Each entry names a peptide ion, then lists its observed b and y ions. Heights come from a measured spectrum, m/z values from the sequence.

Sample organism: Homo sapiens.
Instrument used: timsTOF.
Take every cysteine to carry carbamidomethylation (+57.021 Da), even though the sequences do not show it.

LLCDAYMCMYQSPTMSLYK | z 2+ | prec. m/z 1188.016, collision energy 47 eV
423.260(31) y3
502.233(100) b4
510.292(80) y4
573.270(96) b5
736.333(63) b6
742.380(74) y6
839.433(65) y7
867.374(83) b7
926.465(76) y8
1027.405(59) b8
1054.524(36) y9
1217.587(85) y10
1321.508(66) b10
1348.628(27) y11
1449.567(33) b11
1639.699(35) y13

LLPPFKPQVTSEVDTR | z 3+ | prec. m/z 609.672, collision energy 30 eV
227.175(11) b2
276.167(20) y2
391.194(41) y3
490.262(18) y4
619.305(24) y5
703.867(100) y12^2
706.337(44) y6
752.394(58) y13^2
800.920(25) y14^2
807.384(14) y7
906.453(16) y8
1034.511(19) y9
1131.564(18) y10

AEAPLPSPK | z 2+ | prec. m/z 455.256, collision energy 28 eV
201.087(17) b2
244.166(20) y2
331.198(19) y3
428.250(100) y4
541.334(24) y5
579.314(24) b6
638.387(97) y6
709.424(51) y7
763.398(17) b8
838.467(16) y8

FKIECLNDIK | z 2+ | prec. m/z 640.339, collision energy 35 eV
260.197(49) y2
276.171(100) b2
375.224(71) y3
389.255(57) b3
489.267(60) y4
602.351(40) y5
678.328(33) b5
762.381(26) y6
791.412(38) b6
891.424(22) y7
905.455(33) b7
1004.508(77) y8
1020.482(80) b8
1132.603(24) y9
1133.566(90) b9

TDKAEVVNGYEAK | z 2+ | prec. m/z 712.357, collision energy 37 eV
416.214(51) b4
545.257(94) b5
567.277(100) y5
644.325(70) b6
681.320(56) y6
743.393(99) b7
780.389(67) y7
879.457(58) y8
1008.500(45) y9
1079.537(76) y10